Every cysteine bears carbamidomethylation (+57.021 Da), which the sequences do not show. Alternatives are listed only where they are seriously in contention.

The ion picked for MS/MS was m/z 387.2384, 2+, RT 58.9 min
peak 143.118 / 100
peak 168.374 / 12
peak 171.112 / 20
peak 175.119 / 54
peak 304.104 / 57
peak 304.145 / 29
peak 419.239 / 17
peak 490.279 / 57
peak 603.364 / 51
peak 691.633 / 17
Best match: GILALMR, probability 0.95
PTMs: none
Chemical formula: C34H64N10O8S
Theoretical neutral mass: 772.4629 Da
Mass error: -0.9 ppm
Explained intensity: 72%
Observed mass: 772.462 Da
Order taken from the database: G1-I2, L5-M6
Fragment annotation:
a(2)	143.12
b(2)	171.11
y(1)	175.12
y(3)	419.24
y(4)	490.28
y(5)	603.36

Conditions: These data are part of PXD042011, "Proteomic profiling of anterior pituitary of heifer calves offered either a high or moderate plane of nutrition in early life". Sample origin: Bos taurus. Conditions of this sample: material: anterior pituitary; time: 21 weeks of age. The digesting enzyme was trypsin. Fragmentation: HCD; instrument: Q Exactive HF.